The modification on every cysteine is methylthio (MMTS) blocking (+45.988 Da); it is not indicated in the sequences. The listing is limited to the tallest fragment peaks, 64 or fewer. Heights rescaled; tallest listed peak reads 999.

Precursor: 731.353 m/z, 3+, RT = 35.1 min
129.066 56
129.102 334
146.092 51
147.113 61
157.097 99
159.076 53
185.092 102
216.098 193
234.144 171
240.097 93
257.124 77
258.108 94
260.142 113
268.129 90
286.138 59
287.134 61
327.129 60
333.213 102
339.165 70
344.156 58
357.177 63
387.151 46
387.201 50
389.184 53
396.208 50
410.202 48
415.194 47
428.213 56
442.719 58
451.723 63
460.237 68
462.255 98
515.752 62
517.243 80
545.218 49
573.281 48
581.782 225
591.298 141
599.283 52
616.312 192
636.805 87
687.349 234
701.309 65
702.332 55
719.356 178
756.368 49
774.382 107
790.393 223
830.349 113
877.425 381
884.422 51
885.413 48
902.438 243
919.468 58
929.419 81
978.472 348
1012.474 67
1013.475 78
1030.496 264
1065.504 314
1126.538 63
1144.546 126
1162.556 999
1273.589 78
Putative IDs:
- MKEQVASQQPSTSAQEEVSK: 99%
Share of listed intensity explained: 88% | Bond coverage: 18 of 19 | Measured neutral mass: 2191.037 Da
Annotated peaks: y1-H2O = 129.102, y1 = 147.113, int PS-CO = 157.097, int AS = 159.076, int PS = 185.092, int SQ = 216.098, y2 = 234.144, int EQ-H2O = 240.097, int QQ = 257.124, int EQ = 258.108, b2 = 260.142, int PST-H2O = 268.129, int PST = 286.138, int ASQ = 287.134, y3 = 333.213, int EQV-H2O = 339.165, int SQQ = 344.156, int EQV = 357.177, int QEE = 387.151, b3 = 389.184, int ASQQ = 415.194, int EQVA = 428.213, b8-H2O(2+) = 442.719, b8(2+) = 451.723, y4 = 462.255, b9(2+) = 515.752, b4 = 517.243, y11(2+) = 581.782, y5 = 591.298, b5-NH3 = 599.283, b5 = 616.312, y12-H2O(2+) = 636.805, b6 = 687.349, y6-NH3 = 702.332, y6 = 719.356, b7-H2O = 756.368, b7 = 774.382, y7 = 790.393, y8 = 877.425, b8-H2O = 884.422, b8-NH3 = 885.413, b8 = 902.438, y9 = 978.472, b9-NH3 = 1013.475, b9 = 1030.496, y10 = 1065.504, y11-H2O = 1144.546, y11 = 1162.556, y12-NH3 = 1273.589

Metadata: Sample species: Marchantia polymorpha. Enzymatic digestion was performed using trypsin. For these measurements the instrument was Orbitrap Exploris 480 and fragmentation was done by HCD.